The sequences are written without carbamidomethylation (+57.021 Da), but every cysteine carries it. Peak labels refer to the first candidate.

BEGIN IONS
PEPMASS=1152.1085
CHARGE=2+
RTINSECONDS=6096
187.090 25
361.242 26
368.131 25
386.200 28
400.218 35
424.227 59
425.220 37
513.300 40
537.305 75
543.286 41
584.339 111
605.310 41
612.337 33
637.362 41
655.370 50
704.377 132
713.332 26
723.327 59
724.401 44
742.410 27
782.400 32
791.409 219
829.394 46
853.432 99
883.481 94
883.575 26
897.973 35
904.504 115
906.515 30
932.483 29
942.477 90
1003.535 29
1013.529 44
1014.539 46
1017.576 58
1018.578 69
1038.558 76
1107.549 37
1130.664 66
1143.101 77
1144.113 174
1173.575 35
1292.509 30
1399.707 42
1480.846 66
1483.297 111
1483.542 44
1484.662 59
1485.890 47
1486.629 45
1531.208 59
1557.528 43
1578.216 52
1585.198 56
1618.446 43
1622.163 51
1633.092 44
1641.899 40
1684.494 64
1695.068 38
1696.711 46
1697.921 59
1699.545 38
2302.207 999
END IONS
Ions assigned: 361.242 y3; 605.310 y5; 704.377 y6; 791.409 y7; 904.504 y8; 1017.576 y9; 1130.664 y10; 1038.558 y20^2+; 513.300 b5; 584.339 b6; 655.370 b7; 742.410 b8; 942.477 b10; 1013.529 b11; 1173.575 b12; 1399.707 b14; 637.362 b7-18; 724.401 b8-18; 853.432 b9-18; 1143.101 prec-18^2+; 400.218 int NALT; 1014.539 b11 13C; 1018.578 y9 13C
Call: INALTAASEAACLILSVDETIK
P(correct): 99%
Could also be: n/a
Modifications: only the fixed ones
Molecular formula: C99H171N25O35S
Precursor mass error: -2.8 ppm
Explained intensity: 35%
Backbone bonds with an ion: 14 of 21
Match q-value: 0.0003
Precursor neutral mass: 2302.202 Da

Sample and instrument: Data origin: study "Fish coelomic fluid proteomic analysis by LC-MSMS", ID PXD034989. Proteolytic enzyme: trypsin. Instrument | timsTOF Pro.